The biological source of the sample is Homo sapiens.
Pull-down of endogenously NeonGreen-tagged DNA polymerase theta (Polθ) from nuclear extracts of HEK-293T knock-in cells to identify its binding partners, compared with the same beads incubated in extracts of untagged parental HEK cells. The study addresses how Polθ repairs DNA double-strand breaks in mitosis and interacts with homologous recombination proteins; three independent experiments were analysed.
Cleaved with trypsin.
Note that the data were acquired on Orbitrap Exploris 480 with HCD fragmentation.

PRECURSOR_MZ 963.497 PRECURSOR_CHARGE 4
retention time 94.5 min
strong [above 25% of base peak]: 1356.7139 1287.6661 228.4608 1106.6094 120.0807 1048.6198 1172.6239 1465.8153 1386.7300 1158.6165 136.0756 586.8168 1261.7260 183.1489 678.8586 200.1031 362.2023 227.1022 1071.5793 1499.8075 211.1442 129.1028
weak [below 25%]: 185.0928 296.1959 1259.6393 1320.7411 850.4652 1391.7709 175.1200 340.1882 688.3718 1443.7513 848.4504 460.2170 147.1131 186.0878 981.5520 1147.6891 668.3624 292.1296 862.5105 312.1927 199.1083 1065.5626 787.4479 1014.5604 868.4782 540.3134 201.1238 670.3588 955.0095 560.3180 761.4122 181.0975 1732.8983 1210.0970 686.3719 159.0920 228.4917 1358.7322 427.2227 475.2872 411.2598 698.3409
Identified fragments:
147.1131  y1
362.2023  y3
475.2872  y4
761.4122  y7
848.4504  y8
1172.6239  y11
586.8168  y11^2+
1259.6393  y12
1356.7139  y13
678.8586  y13^2+
1443.7513  y14
201.1238  b2
411.2598  b4
129.1028  y1-H2O
296.1959  b3-H2O
868.4782  b9-H2O
981.5520  b10-H2O
312.1927  int PIT
340.1882  int PEI
460.2170  int PTFN
120.0807  imm(F)
Top candidate: ISLPITSSSLPTFNFSSPEITTSSPSPINSSQALTNK
Match probability: 0.90
Modifications: none
Molecular formula: C169H272N42O60
Monoisotopic mass: 3849.9524 Da
Cleavages seen: 11 of 36
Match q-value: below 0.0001
Species: Homo sapiens
Precursor neutral mass: 3849.959 Da